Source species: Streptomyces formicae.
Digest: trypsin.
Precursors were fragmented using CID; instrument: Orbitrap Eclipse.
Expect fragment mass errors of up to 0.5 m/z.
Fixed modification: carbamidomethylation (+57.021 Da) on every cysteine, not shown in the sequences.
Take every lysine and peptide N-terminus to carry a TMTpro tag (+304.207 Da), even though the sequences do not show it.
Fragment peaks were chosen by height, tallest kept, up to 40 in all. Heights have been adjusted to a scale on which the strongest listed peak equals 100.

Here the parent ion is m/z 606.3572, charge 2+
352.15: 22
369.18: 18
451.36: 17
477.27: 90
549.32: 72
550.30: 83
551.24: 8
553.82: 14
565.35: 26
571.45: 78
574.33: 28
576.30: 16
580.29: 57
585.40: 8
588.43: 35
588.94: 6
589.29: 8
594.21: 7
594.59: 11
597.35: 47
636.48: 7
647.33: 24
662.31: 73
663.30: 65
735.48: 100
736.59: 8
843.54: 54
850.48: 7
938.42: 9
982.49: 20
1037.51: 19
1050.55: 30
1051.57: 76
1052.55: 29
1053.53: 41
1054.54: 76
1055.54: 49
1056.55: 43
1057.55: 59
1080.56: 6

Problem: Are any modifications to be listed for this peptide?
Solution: No, there is none to report.

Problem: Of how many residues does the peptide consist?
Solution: 9 amino acid residues.

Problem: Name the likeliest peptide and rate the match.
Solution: GDVAPVPPR
Conf.: firm
Competing matches: -

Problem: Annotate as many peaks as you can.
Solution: 735.48 = y7 | 477.27 = b2 | 843.54 = b6 | 597.35 = precursor-H2O^2+ | 565.35 = y5 | 647.33 = b4 | 352.15 = y3-NH3 | 1037.51 = b8 | 369.18 = y3 | 451.36 = y4-NH3 | 576.30 = b3 | 736.59 = y7 isotope | 636.48 = y6 | 850.48 = y8

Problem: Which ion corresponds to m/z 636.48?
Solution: What appears at m/z 636.48 is y6, namely the last 6 residues (APVPPR), charge 1+.

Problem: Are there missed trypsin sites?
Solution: Count: 0.